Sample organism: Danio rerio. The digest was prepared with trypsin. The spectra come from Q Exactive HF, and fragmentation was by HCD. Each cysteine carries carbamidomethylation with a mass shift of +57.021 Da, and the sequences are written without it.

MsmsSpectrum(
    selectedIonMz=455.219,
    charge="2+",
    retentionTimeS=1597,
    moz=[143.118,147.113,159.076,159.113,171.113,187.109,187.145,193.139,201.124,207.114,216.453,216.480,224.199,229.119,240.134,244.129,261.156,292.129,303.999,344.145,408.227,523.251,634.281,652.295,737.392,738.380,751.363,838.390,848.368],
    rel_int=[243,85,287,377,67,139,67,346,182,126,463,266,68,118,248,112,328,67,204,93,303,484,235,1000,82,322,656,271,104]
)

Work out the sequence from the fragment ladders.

The precursor has m/z 455.219 and charge 2+, which gives a neutral mass of 908.423 Da.

y ions: C-terminus first, starting mass water plus a proton (19.018):
y1 147.113: +128.095 = K
y2 261.156: +114.043 = N
y3 408.227: +147.071 = F
y4 523.251: +115.024 = D
y5 652.295: +129.044 = E
y6 751.363: +99.068 = V
y7 838.390: +87.027 = S
Remainder from the last y ion to MH+: 71.04 = A

Calculated mass 908.424 Da; matched peptide ASVEDFNK.

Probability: 0.99
Assigned peaks:
652.295,y5
751.363,y6
523.251,y4
159.113,int. SV-CO
261.156,y2
408.227,y3
159.076,b2
838.390,y7
240.134,b3-H2O
634.281,y5-H2O
201.124,int. VE-CO
187.109,int. SV
229.119,int. VE
244.129,y2-NH3
344.145,int. VED
147.113,y1